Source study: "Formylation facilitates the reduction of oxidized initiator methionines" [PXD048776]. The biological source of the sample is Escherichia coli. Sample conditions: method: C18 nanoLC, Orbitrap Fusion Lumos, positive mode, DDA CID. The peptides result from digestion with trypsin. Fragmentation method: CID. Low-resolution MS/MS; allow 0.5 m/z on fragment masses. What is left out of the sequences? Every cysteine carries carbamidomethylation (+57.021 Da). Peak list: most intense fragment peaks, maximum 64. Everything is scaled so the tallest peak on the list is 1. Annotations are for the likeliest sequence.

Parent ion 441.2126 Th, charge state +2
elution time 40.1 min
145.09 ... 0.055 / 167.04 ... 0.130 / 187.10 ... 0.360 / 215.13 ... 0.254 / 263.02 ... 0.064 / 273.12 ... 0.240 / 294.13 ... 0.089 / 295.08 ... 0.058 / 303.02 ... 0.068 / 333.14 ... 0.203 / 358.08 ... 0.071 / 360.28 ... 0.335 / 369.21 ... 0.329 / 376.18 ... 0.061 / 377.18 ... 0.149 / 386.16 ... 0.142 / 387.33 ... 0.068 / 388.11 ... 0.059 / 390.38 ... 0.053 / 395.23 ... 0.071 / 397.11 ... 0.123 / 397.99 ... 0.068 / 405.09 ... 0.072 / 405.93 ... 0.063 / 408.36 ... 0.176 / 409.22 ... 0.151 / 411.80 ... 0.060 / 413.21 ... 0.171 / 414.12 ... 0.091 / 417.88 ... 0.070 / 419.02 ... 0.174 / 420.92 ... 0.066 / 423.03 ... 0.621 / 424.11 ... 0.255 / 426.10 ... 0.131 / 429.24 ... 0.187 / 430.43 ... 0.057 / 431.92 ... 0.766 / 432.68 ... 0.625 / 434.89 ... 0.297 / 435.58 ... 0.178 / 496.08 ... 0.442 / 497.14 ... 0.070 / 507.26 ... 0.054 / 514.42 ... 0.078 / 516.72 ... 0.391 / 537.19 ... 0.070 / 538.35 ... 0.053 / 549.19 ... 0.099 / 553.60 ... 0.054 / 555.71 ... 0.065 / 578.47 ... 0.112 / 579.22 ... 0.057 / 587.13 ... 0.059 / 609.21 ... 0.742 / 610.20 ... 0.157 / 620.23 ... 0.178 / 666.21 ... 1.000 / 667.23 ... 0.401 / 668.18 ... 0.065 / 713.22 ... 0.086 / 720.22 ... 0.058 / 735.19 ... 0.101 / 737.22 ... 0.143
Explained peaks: 333.14 (y2 +WK); 496.08 (y3 +M(diox)); 609.21 (y4 +I); 737.22 (y5 +Q); 369.21 (y5++); 145.09 (b2 +SG); 273.12 (b3 +Q); 386.16 (b4 +I); 549.19 (b5 +M(diox)); 735.19 (b6 +W); 720.22 (y5-NH3); 431.92 (prec-H2O++); 497.14 (y3 13C); 610.20 (y4 13C)
Peptide candidates: {"SGQIM(diox)WK": "90%"}
Modified residues: dioxidation on M5; Precursor mass error: -0.7 ppm; Cleavages seen: 5 of 6; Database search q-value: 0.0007; Source protein: Outer membrane protein assembly factor BamB (bamB, P77774); Location: 274-280; Precursor neutral mass: 880.411 Da